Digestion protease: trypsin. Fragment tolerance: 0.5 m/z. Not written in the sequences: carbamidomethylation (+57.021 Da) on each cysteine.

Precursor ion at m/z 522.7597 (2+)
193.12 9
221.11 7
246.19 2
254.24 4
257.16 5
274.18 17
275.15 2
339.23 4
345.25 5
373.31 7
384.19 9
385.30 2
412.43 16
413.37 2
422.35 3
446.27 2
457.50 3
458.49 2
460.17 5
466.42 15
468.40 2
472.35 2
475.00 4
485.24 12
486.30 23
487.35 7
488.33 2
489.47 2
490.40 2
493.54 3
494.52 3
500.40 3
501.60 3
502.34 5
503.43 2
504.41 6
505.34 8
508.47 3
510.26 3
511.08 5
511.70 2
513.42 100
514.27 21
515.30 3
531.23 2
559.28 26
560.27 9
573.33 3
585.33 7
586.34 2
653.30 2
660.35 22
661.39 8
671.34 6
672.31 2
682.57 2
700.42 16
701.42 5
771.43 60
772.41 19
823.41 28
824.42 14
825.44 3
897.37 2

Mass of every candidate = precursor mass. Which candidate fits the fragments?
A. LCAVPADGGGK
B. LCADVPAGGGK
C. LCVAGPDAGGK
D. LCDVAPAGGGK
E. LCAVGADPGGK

Choose B, LCADVPAGGGK. Matched b and y fragment ions: 6 for A, 9 for B, 6 for C, 6 for D and 6 for E.

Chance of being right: 99%
Explained peaks: 246.19 a(2), 274.18 b(2), 345.25 b(3), 460.17 b(4), 466.42 y(10)++, 486.30 y(6), 487.35 y(6) M+1, 513.42 p-H2O++, 559.28 b(5), 560.27 b(5) M+1, 585.33 y(7), 586.34 y(7) M+1, 700.42 y(8), 701.42 y(8) M+1, 771.43 y(9), 772.41 y(9) M+1, 823.41 b(9)-H2O, 824.42 b(9)-H2O M+1